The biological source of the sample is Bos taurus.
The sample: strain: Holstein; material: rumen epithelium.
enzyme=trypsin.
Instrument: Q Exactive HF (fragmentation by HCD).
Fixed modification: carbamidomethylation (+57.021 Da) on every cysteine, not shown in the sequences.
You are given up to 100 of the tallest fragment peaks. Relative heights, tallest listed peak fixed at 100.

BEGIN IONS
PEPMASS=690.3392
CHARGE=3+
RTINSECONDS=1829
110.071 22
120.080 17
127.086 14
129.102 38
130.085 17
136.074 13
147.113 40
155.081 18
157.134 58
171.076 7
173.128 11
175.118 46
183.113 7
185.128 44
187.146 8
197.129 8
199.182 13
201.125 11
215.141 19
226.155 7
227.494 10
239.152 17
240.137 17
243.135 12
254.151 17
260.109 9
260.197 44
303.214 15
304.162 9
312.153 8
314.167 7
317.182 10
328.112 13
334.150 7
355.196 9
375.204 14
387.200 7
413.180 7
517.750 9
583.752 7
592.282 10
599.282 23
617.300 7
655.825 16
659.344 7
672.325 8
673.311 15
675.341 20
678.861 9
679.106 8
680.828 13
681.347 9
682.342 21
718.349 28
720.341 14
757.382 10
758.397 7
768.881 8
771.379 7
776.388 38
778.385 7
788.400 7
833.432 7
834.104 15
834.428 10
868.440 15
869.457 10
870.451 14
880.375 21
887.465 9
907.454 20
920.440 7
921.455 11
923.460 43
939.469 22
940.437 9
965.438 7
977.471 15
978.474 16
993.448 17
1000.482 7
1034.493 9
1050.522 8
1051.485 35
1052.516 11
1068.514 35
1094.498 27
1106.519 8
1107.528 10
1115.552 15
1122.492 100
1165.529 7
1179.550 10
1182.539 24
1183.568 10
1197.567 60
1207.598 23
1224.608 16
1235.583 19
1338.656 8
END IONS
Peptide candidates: {"QKFETPGVMQFTNEEKR": 0.99}
Mods: none
Calculated monoisotopic mass: 2068.0048 Da
Precursor error: -4.3 ppm
Backbone bonds with an ion: 10 of 16
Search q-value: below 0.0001
Order not shown by the fragments: Q1-E4, M9-Q10, N13-E15
Fragment annotation:
y1	175.118
y2	303.214
y5	675.341
y6	776.388
y7	923.460
y9	1182.539
y11	1338.656
y12(2+)	718.349
y13(2+)	768.881
b7	788.400
b8	887.465
y8-17	1034.493
y8-17(2+)	517.750
y9-17	1165.529
b2-18	239.152
b2-17	240.137
b2-18(2+)	120.080
b3-17	387.200
b5-17	617.300
b7-17	771.379
b8-18	869.457
b8-17	870.451
b9-18	1000.482
int. PGV	254.151
int. TPGV	355.196